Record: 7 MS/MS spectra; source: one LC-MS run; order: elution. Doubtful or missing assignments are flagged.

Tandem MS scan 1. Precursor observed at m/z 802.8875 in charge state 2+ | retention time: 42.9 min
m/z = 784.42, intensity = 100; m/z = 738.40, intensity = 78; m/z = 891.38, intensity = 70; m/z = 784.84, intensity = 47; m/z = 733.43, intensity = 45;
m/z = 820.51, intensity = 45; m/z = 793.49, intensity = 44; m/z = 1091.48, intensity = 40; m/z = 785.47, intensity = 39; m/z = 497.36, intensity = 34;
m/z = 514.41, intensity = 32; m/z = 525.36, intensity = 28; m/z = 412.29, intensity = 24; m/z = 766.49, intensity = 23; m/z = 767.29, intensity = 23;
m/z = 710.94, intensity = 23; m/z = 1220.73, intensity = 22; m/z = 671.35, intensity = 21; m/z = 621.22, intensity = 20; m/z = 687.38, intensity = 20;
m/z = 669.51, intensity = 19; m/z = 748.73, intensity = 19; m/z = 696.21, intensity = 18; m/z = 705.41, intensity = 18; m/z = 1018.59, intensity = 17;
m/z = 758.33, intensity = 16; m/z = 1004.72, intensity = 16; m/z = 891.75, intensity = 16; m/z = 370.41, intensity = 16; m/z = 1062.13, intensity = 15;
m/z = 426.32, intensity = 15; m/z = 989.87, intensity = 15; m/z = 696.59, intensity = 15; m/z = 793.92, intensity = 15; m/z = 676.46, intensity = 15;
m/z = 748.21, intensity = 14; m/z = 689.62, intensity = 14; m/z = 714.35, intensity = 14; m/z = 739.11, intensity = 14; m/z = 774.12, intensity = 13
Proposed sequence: PSAEESIASGGGGTSAVK
Reliability: probable
Elemental formula: C65H109N19O28
Bond coverage: 8 of 17
Organism: Prymnesium parvum
Observed mass: 1603.760 Da
Stretches of unproven order: P1-S2, A3-E4, G11-K18
Assigned peaks:
676.46: y8
733.43: y9
820.51: y10
891.38: y11
1004.72: y12
1091.48: y13
1220.73: y14
710.94: y16++
514.41: b5
714.35: b7
793.49: precursor-H2O++

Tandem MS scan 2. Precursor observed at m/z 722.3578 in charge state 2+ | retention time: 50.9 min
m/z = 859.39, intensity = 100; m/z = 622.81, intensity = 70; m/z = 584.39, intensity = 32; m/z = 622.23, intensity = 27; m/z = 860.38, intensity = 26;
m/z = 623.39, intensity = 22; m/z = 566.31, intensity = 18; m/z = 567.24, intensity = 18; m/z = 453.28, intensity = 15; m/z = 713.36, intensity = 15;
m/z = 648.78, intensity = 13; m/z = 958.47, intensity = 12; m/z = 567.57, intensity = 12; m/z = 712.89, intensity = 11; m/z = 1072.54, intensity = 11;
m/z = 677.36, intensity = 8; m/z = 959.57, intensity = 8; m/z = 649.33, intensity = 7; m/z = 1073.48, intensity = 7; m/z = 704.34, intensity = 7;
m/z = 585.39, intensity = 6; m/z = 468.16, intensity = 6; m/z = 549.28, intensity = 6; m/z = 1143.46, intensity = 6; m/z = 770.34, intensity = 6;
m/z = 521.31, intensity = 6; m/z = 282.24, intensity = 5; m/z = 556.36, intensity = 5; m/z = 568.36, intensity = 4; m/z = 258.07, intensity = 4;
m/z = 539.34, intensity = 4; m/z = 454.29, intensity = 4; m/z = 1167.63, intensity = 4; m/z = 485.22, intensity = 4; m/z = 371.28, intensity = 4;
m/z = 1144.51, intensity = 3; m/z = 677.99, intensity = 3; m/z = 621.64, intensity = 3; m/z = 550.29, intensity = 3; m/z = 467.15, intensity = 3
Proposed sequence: LSVANVPKDDQEGA with an M+1 precursor
Reliability: secure
Elemental formula: C60H99N17O24
Bond coverage: 8 of 13
Organism: Prymnesium parvum
Observed mass: 1442.701 Da (M+1 peak)
Stretches of unproven order: L1-S2, P7-Q11
Assigned peaks:
859.39: y8
958.47: y9
1072.54: y10
1143.46: y11
622.23: y12++
371.28: b4
485.22: b5
584.39: b6
1167.63: b11
648.78: b12++
677.36: b13++
258.07: y3-H2O
282.24: b3-H2O
467.15: b5-H2O
468.16: b5-NH3
566.31: b6-H2O
556.36: a6
712.89: precursor-H2O++
585.39: b6 M+1
860.38: y8 M+1
959.57: y9 M+1
1073.48: y10 M+1
1144.51: y11 M+1

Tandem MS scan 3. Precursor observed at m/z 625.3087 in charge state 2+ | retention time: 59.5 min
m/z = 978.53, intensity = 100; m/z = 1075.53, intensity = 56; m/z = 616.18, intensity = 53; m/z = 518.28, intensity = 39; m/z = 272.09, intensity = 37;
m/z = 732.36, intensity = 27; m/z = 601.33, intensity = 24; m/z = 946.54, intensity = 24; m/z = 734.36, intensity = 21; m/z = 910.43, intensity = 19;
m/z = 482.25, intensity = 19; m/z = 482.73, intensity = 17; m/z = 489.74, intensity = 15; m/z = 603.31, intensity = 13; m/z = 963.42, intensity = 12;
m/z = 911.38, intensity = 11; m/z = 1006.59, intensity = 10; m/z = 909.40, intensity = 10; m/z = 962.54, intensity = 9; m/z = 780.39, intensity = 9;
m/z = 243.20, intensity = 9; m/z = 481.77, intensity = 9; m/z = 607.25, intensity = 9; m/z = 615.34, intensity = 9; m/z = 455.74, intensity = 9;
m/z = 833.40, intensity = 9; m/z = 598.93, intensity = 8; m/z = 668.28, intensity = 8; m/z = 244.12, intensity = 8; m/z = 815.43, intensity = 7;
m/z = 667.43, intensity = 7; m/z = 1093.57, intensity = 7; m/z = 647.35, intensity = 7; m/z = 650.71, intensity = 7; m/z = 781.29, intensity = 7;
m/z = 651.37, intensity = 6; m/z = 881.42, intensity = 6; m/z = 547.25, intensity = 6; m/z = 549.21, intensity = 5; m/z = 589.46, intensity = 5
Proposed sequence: [Formyl]-SRPFSETLER
Reliability: favoured
Close rivals: S[Formyl]RPFSETLER (outside chance)
Same sequence; the site is what is uncertain.
Organism: Prymnesium parvum
Observed mass: 1248.603 Da
Assigned peaks under the best match:
518.28: y4
647.35: y5
734.36: y6
881.42: y7
978.53: y8
489.74: y8++
272.09: b2
603.31: b5
732.36: b6
833.40: b7
946.54: b8
1075.53: b9
815.43: b7-H2O
616.18: precursor-H2O++

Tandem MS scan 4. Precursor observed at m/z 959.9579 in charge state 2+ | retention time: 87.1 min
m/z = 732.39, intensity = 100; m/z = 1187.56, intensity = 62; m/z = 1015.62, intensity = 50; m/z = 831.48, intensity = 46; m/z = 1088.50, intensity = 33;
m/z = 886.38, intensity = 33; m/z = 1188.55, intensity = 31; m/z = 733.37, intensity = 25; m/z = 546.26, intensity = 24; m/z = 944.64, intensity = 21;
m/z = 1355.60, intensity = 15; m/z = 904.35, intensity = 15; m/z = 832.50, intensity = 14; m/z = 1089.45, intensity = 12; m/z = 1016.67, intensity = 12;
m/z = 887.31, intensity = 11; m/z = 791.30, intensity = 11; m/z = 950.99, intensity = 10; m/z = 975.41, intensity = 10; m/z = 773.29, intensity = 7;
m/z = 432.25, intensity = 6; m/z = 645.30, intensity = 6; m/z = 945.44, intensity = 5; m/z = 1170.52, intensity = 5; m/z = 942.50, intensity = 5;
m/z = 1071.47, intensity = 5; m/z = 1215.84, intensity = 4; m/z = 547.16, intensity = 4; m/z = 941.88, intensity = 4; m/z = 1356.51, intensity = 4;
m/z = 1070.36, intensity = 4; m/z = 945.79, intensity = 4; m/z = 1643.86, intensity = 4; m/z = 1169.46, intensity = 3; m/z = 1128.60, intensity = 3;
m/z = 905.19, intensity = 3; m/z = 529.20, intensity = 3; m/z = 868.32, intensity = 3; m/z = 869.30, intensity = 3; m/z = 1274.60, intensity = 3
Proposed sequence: C[Pyro-carbamidomethyl]GSTSGGNSIAIVSVNGVEK
Reliability: favoured
Observed mass: 1917.901 Da
Assigned peaks:
432.25: y4
546.26: y5
645.30: y6
732.39: y7
831.48: y8
944.64: y9
1015.62: y10
1128.60: y11
1215.84: y12
791.30: b9
904.35: b10
975.41: b11
1088.50: b12
1187.56: b13
1274.60: b14
1643.86: b18
529.20: y5-NH3
773.29: b9-H2O
886.38: b10-H2O
1070.36: b12-H2O
1071.47: b12-NH3
1169.46: b13-H2O
1170.52: b13-NH3
1355.60: b15-H2O
950.99: precursor-H2O++
547.16: y5 M+1
733.37: y7 M+1
832.50: y8 M+1
905.19: b10 M+1
1016.67: y10 M+1
1089.45: b12 M+1
1188.55: b13 M+1
1356.51: b15-H2O M+1

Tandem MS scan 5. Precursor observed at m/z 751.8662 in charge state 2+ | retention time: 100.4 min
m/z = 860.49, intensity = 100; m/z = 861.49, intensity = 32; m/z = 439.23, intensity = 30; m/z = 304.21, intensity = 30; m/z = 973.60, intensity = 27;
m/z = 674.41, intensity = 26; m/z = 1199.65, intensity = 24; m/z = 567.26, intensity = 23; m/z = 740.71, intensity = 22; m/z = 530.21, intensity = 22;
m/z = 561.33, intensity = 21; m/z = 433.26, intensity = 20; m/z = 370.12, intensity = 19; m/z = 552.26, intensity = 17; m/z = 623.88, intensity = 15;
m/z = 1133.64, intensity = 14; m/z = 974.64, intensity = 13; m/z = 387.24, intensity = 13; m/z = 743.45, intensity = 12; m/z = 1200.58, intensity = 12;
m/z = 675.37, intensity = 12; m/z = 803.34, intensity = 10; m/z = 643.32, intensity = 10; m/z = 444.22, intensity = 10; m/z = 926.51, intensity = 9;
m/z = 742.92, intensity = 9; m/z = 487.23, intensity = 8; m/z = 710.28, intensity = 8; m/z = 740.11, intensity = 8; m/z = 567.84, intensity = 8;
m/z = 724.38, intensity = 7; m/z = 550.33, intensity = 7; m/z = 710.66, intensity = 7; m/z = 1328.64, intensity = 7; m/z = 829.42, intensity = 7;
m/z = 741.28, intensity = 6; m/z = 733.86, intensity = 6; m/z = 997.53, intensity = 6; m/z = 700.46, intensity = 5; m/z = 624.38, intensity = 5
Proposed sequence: C[Pyro-carbamidomethyl]ILC[Carbamidomethyl]IGELKEER
Reliability: favoured
Observed mass: 1501.718 Da
Assigned peaks:
304.21: y2
433.26: y3
561.33: y4
674.41: y5
803.34: y6
860.49: y7
973.60: y8
487.23: y8++
1133.64: y9
567.26: y9++
623.88: y10++
370.12: b3
530.21: b4
643.32: b5
700.46: b6
829.42: b7
1199.65: b10
1328.64: b11
742.92: precursor-H2O++
675.37: y5 M+1
861.49: y7 M+1
974.64: y8 M+1
1200.58: b10 M+1

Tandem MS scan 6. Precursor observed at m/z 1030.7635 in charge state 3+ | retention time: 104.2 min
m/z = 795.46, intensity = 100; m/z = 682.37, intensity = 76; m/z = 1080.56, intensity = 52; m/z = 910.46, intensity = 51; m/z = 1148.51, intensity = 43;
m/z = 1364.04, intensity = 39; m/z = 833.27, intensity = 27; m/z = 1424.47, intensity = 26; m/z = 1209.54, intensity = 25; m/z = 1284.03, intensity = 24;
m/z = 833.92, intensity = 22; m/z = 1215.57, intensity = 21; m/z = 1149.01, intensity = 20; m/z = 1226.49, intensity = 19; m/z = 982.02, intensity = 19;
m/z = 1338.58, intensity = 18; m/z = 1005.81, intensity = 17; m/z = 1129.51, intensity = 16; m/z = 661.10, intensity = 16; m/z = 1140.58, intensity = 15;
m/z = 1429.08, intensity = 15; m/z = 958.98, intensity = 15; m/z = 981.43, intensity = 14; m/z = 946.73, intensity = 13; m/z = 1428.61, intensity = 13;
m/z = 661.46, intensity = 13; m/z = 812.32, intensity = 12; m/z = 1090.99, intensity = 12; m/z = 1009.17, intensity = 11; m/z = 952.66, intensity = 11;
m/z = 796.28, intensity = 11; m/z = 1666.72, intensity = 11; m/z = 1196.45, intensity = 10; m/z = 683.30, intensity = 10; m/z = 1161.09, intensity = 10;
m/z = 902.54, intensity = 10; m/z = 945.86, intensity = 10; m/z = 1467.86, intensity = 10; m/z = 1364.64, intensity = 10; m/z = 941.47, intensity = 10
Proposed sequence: SFEC[Carbamidomethyl]DGDTYVLDKAEEEGIDLPYSC[Carbamidomethyl]R with a sodium ion in place of a proton (+21.982 Da) (unlocalised)
Reliability: probable
Organism: Prymnesium parvum
Observed mass: 3089.269 Da
Assigned peaks:
682.37: y5
795.46: y6
910.46: y7
1080.56: y9
1209.54: y10
1338.58: y11
1666.72: y14
833.92: y14++
902.54: y15++
958.98: y16++
1140.58: y19++
1226.49: y21++
1284.03: y22++
1364.04: y23++
1429.08: y24++
1424.47: b12
941.47: b16++
1005.81: b17++
1090.99: b19++
1148.51: b20++
812.32: b14++ or y21-H2O+++
683.30: y5 M+1
796.28: y6 M+1

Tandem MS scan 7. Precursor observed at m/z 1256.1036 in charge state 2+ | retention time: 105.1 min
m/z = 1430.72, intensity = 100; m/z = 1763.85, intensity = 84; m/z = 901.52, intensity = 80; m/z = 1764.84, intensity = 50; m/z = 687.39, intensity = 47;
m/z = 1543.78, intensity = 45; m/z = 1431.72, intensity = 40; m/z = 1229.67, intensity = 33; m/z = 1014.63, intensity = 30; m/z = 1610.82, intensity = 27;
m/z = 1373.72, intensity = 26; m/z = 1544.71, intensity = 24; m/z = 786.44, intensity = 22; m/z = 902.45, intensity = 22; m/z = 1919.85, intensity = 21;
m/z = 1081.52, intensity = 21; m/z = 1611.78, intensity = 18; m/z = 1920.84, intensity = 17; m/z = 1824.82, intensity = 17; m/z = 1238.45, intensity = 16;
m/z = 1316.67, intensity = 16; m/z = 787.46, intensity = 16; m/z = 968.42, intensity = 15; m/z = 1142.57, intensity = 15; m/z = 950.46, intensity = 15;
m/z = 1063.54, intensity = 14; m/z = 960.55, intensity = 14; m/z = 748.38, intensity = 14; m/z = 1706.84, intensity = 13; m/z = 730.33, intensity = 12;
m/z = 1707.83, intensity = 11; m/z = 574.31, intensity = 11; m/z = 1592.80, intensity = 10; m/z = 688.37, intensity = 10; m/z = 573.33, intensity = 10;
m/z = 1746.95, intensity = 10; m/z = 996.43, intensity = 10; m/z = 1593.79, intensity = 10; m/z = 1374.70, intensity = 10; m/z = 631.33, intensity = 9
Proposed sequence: EIDYAGVGYLGGSSQIDVNNANVR
Reliability: secure
Elemental formula: C107H167N31O39
Bond coverage: 14 of 23
Organism: Prymnesium parvum
Observed mass: 2510.193 Da
Stretches of unproven order: E1-A5, G6-V7, N20-R24
Assigned peaks:
573.33: y5
687.39: y6
786.44: y7
901.52: y8
1014.63: y9
1142.57: y10
1229.67: y11
1316.67: y12
1373.72: y13
1430.72: y14
1543.78: y15
1706.84: y16
1763.85: y17
1919.85: y19
960.55: y19++
748.38: b7
968.42: b9
1081.52: b10
1610.82: b16
1824.82: b18
1746.95: y17-NH3
574.31: b5-H2O
631.33: b6-H2O
730.33: b7-H2O
950.46: b9-H2O
1063.54: b10-H2O
1592.80: b16-H2O
688.37: y6 M+1
902.45: y8 M+1
1374.70: y13 M+1
1431.72: y14 M+1
1544.71: y15 M+1
1611.78: b16 M+1
1764.84: y17 M+1
1920.84: y19 M+1

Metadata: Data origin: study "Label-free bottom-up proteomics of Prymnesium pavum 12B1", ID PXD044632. The sample analysed here came from Prymnesium parvum. Sample details: strain: 12B1; material: lyophilized cell pellet; extract: tryptic peptides (urea/SDS lysate). Digested with trypsin. Fragmentation: CID; instrument: Orbitrap Fusion. Fragments were measured at unit resolution, so match them within 0.5 m/z.